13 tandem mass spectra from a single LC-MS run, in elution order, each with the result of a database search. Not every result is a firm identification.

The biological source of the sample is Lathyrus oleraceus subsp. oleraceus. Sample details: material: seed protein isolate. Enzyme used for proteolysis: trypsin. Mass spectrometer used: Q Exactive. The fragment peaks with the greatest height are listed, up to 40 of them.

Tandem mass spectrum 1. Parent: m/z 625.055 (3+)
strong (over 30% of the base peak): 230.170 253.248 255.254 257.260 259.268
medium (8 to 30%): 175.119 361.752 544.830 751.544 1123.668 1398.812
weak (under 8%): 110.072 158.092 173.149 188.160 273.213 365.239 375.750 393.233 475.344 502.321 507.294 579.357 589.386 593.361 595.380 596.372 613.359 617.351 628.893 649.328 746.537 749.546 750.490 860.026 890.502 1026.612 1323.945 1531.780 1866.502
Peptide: [+229.1629]-YK[+229.1629]PPSGPVNVK[+229.1629]
Estimated probability: 90%
Mods: a TMT 6/10/11-plex tag on the N-terminus, a TMT 6/10/11-plex tag on K2 and a TMT 6/10/11-plex tag on K11; Matched intensity: 24%; Source protein: Cytosol aminopeptidase domain-containing protein (KIW84_040262, A0A9D4X719); Order not fixed by the main ion series: P4-G6, P7-V8, V10-K11
Interpreted peaks: 230.170 [tag ion], 365.239 [a1], 375.750 [b2^2], 393.233 [b1], 475.344 [y2], 544.830 [b6^2], 589.386 [y3], 750.490 [b2], 1026.612 [y8], 1123.668 [y9], 1398.812 [b9]

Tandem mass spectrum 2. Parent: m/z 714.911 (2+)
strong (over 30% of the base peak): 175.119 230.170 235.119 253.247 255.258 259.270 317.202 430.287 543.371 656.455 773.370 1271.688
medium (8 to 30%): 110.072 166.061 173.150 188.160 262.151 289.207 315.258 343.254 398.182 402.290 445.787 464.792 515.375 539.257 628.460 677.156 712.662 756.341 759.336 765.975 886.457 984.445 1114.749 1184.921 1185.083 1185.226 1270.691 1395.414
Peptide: [+229.1629]-SLLLPHYNSR
Estimated probability: 50%
Competing matches: [+229.1629]-SILLPHYNSR - 50%
The sequence fits with Ile and with Leu.
Interpreted peaks (first sequence): 110.072 [Imm-H], 175.119 [y1], 230.170 [tag ion], 235.119 [PH internal], 262.151 [y2], 289.207 [a1], 317.202 [b1], 398.182 [PHY internal], 402.290 [a2], 430.287 [b2], 445.787 [b6^2], 515.375 [a3], 539.257 [y4], 543.371 [b3], 628.460 [a4], 656.455 [b4], 756.341 [y6-NH3], 773.370 [y6], 886.457 [y7]

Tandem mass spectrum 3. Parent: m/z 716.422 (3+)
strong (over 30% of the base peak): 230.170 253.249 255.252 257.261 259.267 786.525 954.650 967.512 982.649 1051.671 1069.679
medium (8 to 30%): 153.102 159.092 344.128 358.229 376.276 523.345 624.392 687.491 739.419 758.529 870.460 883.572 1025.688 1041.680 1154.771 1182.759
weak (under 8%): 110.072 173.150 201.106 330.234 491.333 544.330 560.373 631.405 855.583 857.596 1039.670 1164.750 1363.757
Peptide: no confident match

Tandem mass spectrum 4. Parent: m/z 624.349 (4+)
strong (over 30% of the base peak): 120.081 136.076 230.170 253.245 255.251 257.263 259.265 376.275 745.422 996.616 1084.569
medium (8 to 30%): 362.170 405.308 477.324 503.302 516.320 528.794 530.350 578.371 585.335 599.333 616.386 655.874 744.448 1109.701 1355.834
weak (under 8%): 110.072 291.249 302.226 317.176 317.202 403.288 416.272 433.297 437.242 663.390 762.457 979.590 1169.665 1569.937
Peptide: [+229.1629]-MDLPSLAVILQAALSPNPEER with an M+1 precursor
Estimated probability: 40%
Competing matches: [+229.1629]-PTEFRIDTVLQPFDETK[+229.1629] - 5%
More than one peptide fits the precursor and some of the fragments.
Interpreted peaks (first sequence): 230.170 [tag ion], 362.170 [y6-H2O^2], 1169.665 [b9]

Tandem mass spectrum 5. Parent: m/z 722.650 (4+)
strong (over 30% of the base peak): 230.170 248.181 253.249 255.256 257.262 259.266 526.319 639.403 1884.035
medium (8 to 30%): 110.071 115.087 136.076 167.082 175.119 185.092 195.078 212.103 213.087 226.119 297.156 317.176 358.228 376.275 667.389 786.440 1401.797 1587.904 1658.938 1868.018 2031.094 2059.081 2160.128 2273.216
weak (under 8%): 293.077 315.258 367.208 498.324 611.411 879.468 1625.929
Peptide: [+229.1629]-GAPALM[+15.9949]MSPQAVSPGLVRPDLLHER
Estimated probability: 85%
Mods: a TMT 6/10/11-plex tag on the N-terminus and oxidation on M6; Matched intensity: 36%; Source protein: Oil body-associated protein 2A (KIW84_015179, A0A9D5BQ22); Order not fixed by the main ion series: G1-A2, P3-A4, M7-S8, P9-Q10, V12-S13, P14-R18, P19-D20, L21-E24
Interpreted peaks: 110.071 [Imm-H], 175.119 [y1], 230.170 [tag ion], 297.156 [PQA internal], 358.228 [b2], 498.324 [a4], 526.319 [b4], 611.411 [a5], 639.403 [b5], 667.389 [y5], 786.440 [b6], 879.468 [y7], 1401.797 [y12], 1587.904 [y14], 1658.938 [y15], 1884.035 [y17]

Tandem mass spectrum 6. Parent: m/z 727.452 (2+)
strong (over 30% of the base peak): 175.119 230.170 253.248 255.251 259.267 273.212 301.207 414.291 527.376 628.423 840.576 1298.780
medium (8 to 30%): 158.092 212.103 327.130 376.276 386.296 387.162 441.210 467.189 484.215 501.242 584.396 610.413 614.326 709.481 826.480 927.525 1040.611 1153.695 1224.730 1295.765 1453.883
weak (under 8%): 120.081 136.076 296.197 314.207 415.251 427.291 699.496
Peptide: [+229.1629]-AILTVLLPNDR
Estimated probability: 75%
Interpreted peaks: 158.092 [y1-NH3], 175.119 [y1], 212.103 [PN internal], 230.170 [tag ion], 273.212 [a1], 296.197 [LTV-H2O internal], 301.207 [b1], 314.207 [LTV internal], 327.130 [PND internal], 386.296 [a2], 387.162 [y3-NH3], 414.291 [b2], 427.291 [ILTV internal], 484.215 [y4-NH3], 501.242 [y4], 527.376 [b3], 610.413 [b4-H2O], 614.326 [y5], 628.423 [b4], 709.481 [b5-H2O], 826.480 [y7], 840.576 [b6], 927.525 [y8], 1040.611 [y9], 1153.695 [y10]

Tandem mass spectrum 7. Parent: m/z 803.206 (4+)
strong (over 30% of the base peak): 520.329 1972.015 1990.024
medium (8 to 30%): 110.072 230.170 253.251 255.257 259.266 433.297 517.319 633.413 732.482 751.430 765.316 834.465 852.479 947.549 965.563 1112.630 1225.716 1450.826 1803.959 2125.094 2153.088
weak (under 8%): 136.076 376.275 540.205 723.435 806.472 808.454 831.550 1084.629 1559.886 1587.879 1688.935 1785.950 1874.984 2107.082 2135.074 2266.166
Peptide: [+229.1629]-SK[+72.0211]PHTIFLPQHTDADYILVVLSGK[+229.1629]
Estimated probability: 75%
Interpreted peaks: 110.072 [Imm-H], 136.076 [Imm-Y], 230.170 [tag ion], 376.275 [y1], 433.297 [y2], 517.319 [b2], 520.329 [y3], 633.413 [y4], 723.435 [a4], 732.482 [y5], 751.430 [b4], 831.550 [y6], 834.465 [b5-H2O], 852.479 [b5], 947.549 [b6-H2O], 965.563 [b6], 1084.629 [a7], 1112.630 [b7], 1225.716 [b8], 1450.826 [b10], 1559.886 [a11], 1587.879 [b11], 1688.935 [b12], 1785.950 [b13-H2O], 1803.959 [b13], 1874.984 [b14], 1972.015 [b15-H2O], 1990.024 [b15], 2125.094 [a16], 2135.074 [b16-H2O], 2153.088 [b16], 2266.166 [b17]

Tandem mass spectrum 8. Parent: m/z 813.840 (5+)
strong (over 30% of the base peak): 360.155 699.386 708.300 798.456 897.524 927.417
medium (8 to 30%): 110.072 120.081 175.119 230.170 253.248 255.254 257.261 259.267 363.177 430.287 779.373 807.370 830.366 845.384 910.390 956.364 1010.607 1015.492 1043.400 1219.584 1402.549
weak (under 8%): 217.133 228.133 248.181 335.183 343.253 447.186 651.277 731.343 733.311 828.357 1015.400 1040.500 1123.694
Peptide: [+229.1629]-SGDVFVIPAGHPVAVK[+229.1629]ASSNLDLLGFGINAENNQR
Estimated probability: 60%
Interpreted peaks: 110.072 [Imm-H], 120.081 [Imm-F], 175.119 [y1], 230.170 [tag ion], 731.343 [y6], 828.357 [y7-NH3], 845.384 [y7], 1015.492 [y9], 1219.584 [y11]

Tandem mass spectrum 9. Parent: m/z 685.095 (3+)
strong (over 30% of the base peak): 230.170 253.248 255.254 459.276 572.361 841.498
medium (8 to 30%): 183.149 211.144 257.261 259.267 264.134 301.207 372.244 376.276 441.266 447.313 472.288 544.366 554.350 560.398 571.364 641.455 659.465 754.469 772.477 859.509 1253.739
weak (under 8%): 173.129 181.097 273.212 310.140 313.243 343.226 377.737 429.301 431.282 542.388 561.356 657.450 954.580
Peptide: unknown

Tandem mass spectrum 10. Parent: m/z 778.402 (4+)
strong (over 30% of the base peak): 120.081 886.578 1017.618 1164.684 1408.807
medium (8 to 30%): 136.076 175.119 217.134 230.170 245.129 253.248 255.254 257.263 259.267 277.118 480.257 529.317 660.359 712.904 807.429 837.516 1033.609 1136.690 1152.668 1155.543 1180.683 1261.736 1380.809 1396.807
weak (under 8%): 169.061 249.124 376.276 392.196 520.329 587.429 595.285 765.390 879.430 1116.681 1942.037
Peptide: [+229.1629]-K[+229.1629]AEVVFLSIVEHEVEFWN[+0.9840]MSSGN
Estimated probability: 25%
Competing matches: [+229.1629]-K[+229.1629]AEVVFLSIVEHEVEFWNMSSGN[+0.9840] - 10%; [+229.1629]-K[+229.1629]AEVVFLSIVEHEVEFWNMSSGN with an M+1 precursor - 5%
The extra dalton could be deamidation or an isotope peak.
Interpreted peaks (first sequence): 120.081 [Imm-F], 230.170 [tag ion], 277.118 [y3], 587.429 [b1], 837.516 [b11^2], 886.578 [b4]

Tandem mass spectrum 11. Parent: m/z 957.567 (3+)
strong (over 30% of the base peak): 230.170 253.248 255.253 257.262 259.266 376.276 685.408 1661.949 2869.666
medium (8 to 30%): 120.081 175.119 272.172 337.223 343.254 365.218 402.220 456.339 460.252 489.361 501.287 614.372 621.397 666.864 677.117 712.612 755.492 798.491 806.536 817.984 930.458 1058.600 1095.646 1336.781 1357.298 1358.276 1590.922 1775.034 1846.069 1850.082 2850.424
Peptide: [+229.1629]-LLLADK[+229.1629]EYEGAIAMSGFLLK[+229.1629] with an M+1 precursor
Estimated probability: 99%
Mods: a TMT 6/10/11-plex tag on the N-terminus, a TMT 6/10/11-plex tag on K6 and a TMT 6/10/11-plex tag on K20; Matched intensity: 46%; Source protein: DnaJ sub C member 3 (KIW84_031668, A0A9D4XVX4); Order not fixed by the main ion series: L3-D5, K6-E7, Y8-E9, M14-S15, G16-L18
Interpreted peaks: 120.081 [Imm-F], 230.170 [tag ion], 343.254 [b1], 376.276 [y1], 456.339 [b2], 489.361 [y2], 621.397 [b7^2], 755.492 [b5], 806.536 [y5], 1095.646 [y8], 1336.781 [y11], 1590.922 [b10], 1661.949 [b11], 1775.034 [b12], 1846.069 [b13], 2869.666 [p]

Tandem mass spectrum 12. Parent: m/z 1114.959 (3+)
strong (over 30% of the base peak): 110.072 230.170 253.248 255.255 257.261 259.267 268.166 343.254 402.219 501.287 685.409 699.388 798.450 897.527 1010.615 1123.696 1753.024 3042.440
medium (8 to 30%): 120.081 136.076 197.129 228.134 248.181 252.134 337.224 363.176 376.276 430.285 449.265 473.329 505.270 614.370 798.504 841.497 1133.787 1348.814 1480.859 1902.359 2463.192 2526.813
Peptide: [+229.1629]-LSPGDVVIIPAGHPVAISASSNLNLLGFGINA
Estimated probability: 90%
Mods: a TMT 6/10/11-plex tag on the N-terminus; Matched intensity: 44%; Order not fixed by the main ion series: P3-D5, P10-G12, H13-V15, I17-A32
Interpreted peaks: 110.072 [Imm-H], 120.081 [Imm-F], 230.170 [tag ion], 268.166 [PVA internal], 343.254 [b1], 363.176 [PAGH internal], 430.285 [b2], 699.388 [b5], 798.450 [b6], 841.497 [b15^2], 897.527 [b7], 1010.615 [b8], 1123.696 [b9], 1348.814 [b12], 1753.024 [b16]

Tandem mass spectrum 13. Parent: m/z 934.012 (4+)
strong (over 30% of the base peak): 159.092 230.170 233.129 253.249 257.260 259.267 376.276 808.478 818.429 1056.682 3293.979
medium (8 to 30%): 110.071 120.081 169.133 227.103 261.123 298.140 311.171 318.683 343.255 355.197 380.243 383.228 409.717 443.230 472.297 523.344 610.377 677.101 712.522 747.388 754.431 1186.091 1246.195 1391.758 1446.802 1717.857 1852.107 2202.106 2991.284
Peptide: [+229.1629]-LEM[+15.9949]QAPYISIWPEALSIQAQPVNVPTSFK[+229.1629] with an M+1 precursor
Estimated probability: 85%
Mods: a TMT 6/10/11-plex tag on the N-terminus, oxidation on M3 and a TMT 6/10/11-plex tag on K29; Matched intensity: 47%; Source protein: Ubiquinone biosynthesis protein (KIW84_040665, A0A9D4X631); Order not fixed by the main ion series: M3-Q4, P6-I10, W11-V24, P25-T26
Interpreted peaks: 120.081 [Imm-F], 159.092 [Imm-W], 230.170 [tag ion], 298.140 [PEA internal], 311.171 [PVN internal], 343.255 [b1], 376.276 [y1], 472.297 [b2], 523.344 [y2], 610.377 [y3], 747.388 [b4], 754.431 [b5-CH4SO], 808.478 [y5], 818.429 [b5], 1391.758 [b10]